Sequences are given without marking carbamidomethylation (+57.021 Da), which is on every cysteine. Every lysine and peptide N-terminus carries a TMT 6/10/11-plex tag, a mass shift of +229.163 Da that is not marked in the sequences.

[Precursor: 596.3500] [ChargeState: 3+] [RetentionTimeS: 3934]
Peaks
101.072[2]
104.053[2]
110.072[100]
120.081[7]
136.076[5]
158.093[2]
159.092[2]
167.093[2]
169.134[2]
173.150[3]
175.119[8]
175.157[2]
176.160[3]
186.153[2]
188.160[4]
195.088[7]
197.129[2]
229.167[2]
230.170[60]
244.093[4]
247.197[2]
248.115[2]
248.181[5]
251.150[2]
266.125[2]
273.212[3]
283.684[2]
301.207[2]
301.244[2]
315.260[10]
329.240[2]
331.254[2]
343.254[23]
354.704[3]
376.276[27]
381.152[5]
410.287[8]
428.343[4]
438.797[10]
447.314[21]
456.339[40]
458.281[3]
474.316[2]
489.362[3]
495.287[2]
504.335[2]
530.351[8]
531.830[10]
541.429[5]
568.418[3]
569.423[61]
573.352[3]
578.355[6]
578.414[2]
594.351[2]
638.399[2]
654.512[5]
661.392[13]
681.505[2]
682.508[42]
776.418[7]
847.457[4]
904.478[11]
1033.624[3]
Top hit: LLLLHGADM(ox)MAK - 0.75 / LLLLHGADMM(ox)AK - 0.20
Localization is not certain.
From protein: Ankyrin repeat domain-containing protein 2 (Ankrd2, Q9WV06) | Location: 267-278 | Species: Mus musculus
Fragment ions, assuming the first:
y1 +K	376.276
y2 +A	447.314
y3 +M	578.355
b1 +L	343.254
b2 +L	456.339
b3 +L	569.423
b4 +L	682.508
b5++ +H	410.287
b6++ +G	438.797
b7++ +A	474.316
b8++ +D	531.830
y4-CH4SO	661.392
y5-CH4SO	776.418
y6-CH4SO	847.457
y7-CH4SO	904.478
a1	315.260
a2	428.343
a3	541.429
a4	654.512
int. HG-CO	167.093
int. HG	195.088
int. GAD	244.093
int. LH	251.150
int. HGA	266.125
int. HGAD	381.152
immonium M	104.053
immonium H	110.072
cleaved tag	230.170

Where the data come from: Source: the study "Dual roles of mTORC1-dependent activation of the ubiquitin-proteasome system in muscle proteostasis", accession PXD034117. Species: Mus musculus. Sample conditions: material: skeletal muscle. Digestion was done with trypsin. The spectra were recorded on Q Exactive HF.